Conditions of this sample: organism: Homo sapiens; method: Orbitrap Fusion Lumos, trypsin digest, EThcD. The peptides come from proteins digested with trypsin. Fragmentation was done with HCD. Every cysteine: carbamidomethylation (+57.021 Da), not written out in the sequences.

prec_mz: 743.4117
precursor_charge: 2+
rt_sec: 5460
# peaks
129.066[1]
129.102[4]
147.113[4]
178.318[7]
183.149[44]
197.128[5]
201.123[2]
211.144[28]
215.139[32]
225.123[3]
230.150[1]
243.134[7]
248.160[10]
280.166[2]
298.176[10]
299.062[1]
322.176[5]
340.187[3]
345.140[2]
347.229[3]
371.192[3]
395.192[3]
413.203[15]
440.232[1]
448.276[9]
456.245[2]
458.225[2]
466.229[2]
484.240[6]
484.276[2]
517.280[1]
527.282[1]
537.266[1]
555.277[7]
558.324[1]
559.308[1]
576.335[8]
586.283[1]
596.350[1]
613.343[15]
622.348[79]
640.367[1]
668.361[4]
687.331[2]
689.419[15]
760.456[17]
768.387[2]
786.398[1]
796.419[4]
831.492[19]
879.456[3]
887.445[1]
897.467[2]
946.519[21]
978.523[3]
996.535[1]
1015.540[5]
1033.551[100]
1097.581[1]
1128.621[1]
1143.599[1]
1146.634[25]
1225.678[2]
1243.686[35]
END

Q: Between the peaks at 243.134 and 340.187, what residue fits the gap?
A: A difference of 97.053 is observed; it matches proline (P), residue mass 97.053.

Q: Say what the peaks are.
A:
129.102 y1-H2O+
147.113 y1+
183.149 internal IP-CO
201.123 internal LS
211.144 internal IP
215.139 a2+
225.123 b2-H2O+
230.150 y2-H2O+
243.134 b2+
248.160 y2+
280.166 internal PLS-H2O
298.176 internal PLS
322.176 b3-H2O+
340.187 b3+
345.140 internal SDAA
347.229 y3+
371.192 internal DAAL
413.203 internal PLSD
448.276 y4+
484.240 internal PLSDA
517.280 y10++
555.277 internal PLSDAA
558.324 y5-H2O+
559.308 y5-NH3+
576.335 y5+
613.343 y12-H2O++
622.348 y12++
689.419 y6+
760.456 y7+
831.492 y8+
946.519 y9+
1015.540 y10-H2O+
1033.551 y10+
1128.621 y11-H2O+
1146.634 y11+
1225.678 y12-H2O+
1243.686 y12+

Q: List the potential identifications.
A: EIPLSDAALQTVTK [high, 99%]

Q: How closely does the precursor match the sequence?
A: Calculated m/z: 743.4116; error: +0.2 ppm.

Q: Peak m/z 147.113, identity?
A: Peak m/z 147.113 -> y1+: the last residue (K), charge 1+.

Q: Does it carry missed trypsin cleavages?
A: Missed sites: 0.